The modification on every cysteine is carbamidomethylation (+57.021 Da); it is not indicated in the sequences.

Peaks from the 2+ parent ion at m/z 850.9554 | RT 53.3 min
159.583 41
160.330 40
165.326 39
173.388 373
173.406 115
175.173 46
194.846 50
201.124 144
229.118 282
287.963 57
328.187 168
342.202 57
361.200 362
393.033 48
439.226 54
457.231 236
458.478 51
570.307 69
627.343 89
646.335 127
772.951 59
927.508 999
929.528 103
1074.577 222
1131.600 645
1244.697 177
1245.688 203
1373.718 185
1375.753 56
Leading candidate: DLVELGFPALGLDWR (0.99)
Formula: C80H121N19O22; Theoretical neutral mass: 1699.8934 Da; Source protein: Uroporphyrinogen decarboxylase (hemE, A0A0D8FWD2); Protein positions: 266-280; Taxon: Ferrimicrobium acidiphilum; Neutral mass: 1699.896 Da
Annotated peaks:
201.124	a2
229.118	b2
328.187	b3
342.202	int(LVE)
361.200	y2
439.226	b4-18
457.231	b4
570.307	b5
627.343	b6
646.335	y5
927.508	y8
1074.577	y9
1131.600	y10
1244.697	y11
1373.718	y12

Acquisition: Species sampled: Ferrimicrobium acidiphilum DSM 19497. Sample conditions: run type: fraction series; strain: DSM 19497; material: cells; fraction: basic reverse phase fraction 03. Proteins were cut into peptides with trypsin. MS2 spectra: HCD, acquired on Orbitrap Fusion.